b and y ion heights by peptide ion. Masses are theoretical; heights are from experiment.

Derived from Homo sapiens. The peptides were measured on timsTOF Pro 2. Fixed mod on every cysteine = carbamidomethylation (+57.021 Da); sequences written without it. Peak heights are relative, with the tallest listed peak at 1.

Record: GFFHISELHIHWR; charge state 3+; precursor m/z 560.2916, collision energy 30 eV
306.174 ... 0.39 = y(4)++
352.166 ... 0.26 = b(3)
361.198 ... 0.33 = y(2)
374.704 ... 0.17 = y(5)++
431.246 ... 0.36 = y(6)++
489.224 ... 0.20 = b(4)
498.257 ... 0.16 = y(3)
534.767 ... 0.26 = b(9)++
539.283 ... 0.26 = y(8)++
591.309 ... 0.18 = b(10)++
595.825 ... 1.00 = y(9)++
602.309 ... 0.13 = b(5)
611.341 ... 0.25 = y(4)
659.838 ... 0.13 = b(11)++
664.355 ... 0.23 = y(10)++
689.341 ... 0.15 = b(6)
737.889 ... 0.21 = y(11)++
748.400 ... 0.12 = y(5)
818.383 ... 0.09 = b(7)
861.484 ... 0.22 = y(6)
931.467 ... 0.22 = b(8)
990.527 ... 0.12 = y(7)
1068.526 ... 0.14 = b(9)
1077.559 ... 0.13 = y(8)
1190.643 ... 0.11 = y(9)

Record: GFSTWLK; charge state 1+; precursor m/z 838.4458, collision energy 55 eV
446.276 ... 1.00 = y(3)
547.324 ... 0.52 = y(4)
579.256 ... 0.59 = b(5)
634.356 ... 0.61 = y(5)
781.424 ... 0.53 = y(6)

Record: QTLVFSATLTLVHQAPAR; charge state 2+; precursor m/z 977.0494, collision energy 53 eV
343.198 ... 0.71 = b(3)
414.246 ... 0.59 = y(4)
442.266 ... 0.51 = b(4)
679.363 ... 0.90 = y(6)
778.432 ... 0.74 = y(7)
848.451 ... 0.71 = b(8)
891.516 ... 1.00 = y(8)
992.564 ... 0.54 = y(9)
1105.648 ... 0.09 = y(10)
1206.695 ... 0.86 = y(11)
1277.732 ... 0.89 = y(12)
1364.765 ... 0.58 = y(13)
1411.794 ... 0.09 = b(13)
1511.833 ... 0.09 = y(14)
1610.890 ... 0.65 = b(15)
1610.901 ... 0.92 = y(15)

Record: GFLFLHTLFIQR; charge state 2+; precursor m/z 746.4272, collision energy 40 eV
318.181 ... 0.54 = b(3)
416.262 ... 0.24 = y(3)
465.250 ... 0.30 = b(4)
563.330 ... 0.28 = y(4)
578.334 ... 0.33 = b(5)
676.414 ... 0.36 = y(5)
715.393 ... 0.58 = b(6)
777.462 ... 0.91 = y(6)
816.440 ... 0.32 = b(7)
914.521 ... 1.00 = y(7)
929.524 ... 0.21 = b(8)
1027.605 ... 0.35 = y(8)
1076.593 ... 0.16 = b(9)
1174.673 ... 0.41 = y(9)
1189.677 ... 0.14 = b(10)
1287.757 ... 0.09 = y(10)
1317.735 ... 0.06 = b(11)

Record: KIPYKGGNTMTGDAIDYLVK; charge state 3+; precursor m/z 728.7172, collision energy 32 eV
480.269 ... 0.76 = b(9)++
545.789 ... 0.84 = b(10)++
547.790 ... 1.00 = y(10)++
624.824 ... 0.84 = b(12)++
630.397 ... 0.38 = b(5)
637.356 ... 0.49 = y(5)
682.337 ... 0.74 = b(13)++
717.856 ... 0.83 = b(14)++
750.440 ... 0.72 = y(6)
777.877 ... 0.49 = y(15)++
821.477 ... 0.71 = y(7)
831.911 ... 0.41 = b(16)++
858.483 ... 0.68 = b(8)
936.504 ... 0.31 = y(8)
959.531 ... 0.49 = b(9)
993.525 ... 0.59 = y(9)
1028.525 ... 0.85 = y(19)++
1090.571 ... 0.46 = b(10)
1094.573 ... 0.77 = y(10)
1225.613 ... 0.25 = y(11)
1326.661 ... 0.48 = y(12)

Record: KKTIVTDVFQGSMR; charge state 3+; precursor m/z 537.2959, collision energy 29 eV
285.702 ... 0.52 = b(5)++
358.245 ... 0.25 = b(3)
393.191 ... 0.13 = y(3)
450.213 ... 0.50 = y(4)
471.329 ... 0.53 = b(4)
570.397 ... 0.55 = b(5)
578.271 ... 1.00 = y(5)
609.348 ... 0.30 = b(11)++
671.445 ... 0.67 = b(6)
725.340 ... 0.78 = y(6)
786.472 ... 0.40 = b(7)
824.408 ... 0.14 = y(7)
885.540 ... 0.21 = b(8)
939.435 ... 0.24 = y(8)
1032.609 ... 0.57 = b(9)
1040.483 ... 0.12 = y(9)

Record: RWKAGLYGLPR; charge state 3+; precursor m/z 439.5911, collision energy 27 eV
356.716 ... 0.50 = b(6)++
385.256 ... 0.15 = y(3)
442.277 ... 0.89 = y(4)
471.283 ... 0.50 = b(3)
542.320 ... 0.30 = b(4)
599.341 ... 0.63 = b(5)
605.341 ... 1.00 = y(5)
712.425 ... 0.76 = b(6)
718.425 ... 0.33 = y(6)
775.446 ... 0.83 = y(7)
846.483 ... 0.27 = y(8)
932.510 ... 0.34 = b(8)

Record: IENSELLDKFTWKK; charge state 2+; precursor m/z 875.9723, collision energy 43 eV
243.134 ... 0.95 = b(2)
357.177 ... 0.76 = b(3)
444.209 ... 0.65 = b(4)
573.251 ... 0.82 = b(5)
686.336 ... 0.53 = b(6)
709.403 ... 0.76 = y(5)
799.420 ... 0.68 = b(7)
837.498 ... 1.00 = y(6)
914.447 ... 0.80 = b(8)
952.525 ... 0.72 = y(7)
1065.609 ... 0.41 = y(8)
1178.693 ... 0.11 = y(9)

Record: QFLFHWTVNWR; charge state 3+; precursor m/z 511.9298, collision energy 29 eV
389.218 ... 0.76 = b(3)
475.241 ... 1.00 = y(3)
499.751 ... 0.22 = y(7)++
573.286 ... 0.68 = y(8)++
574.310 ... 0.68 = y(4)
629.828 ... 0.85 = y(9)++
675.357 ... 0.63 = y(5)
703.362 ... 0.48 = y(10)++
861.437 ... 0.62 = y(6)
998.495 ... 0.69 = y(7)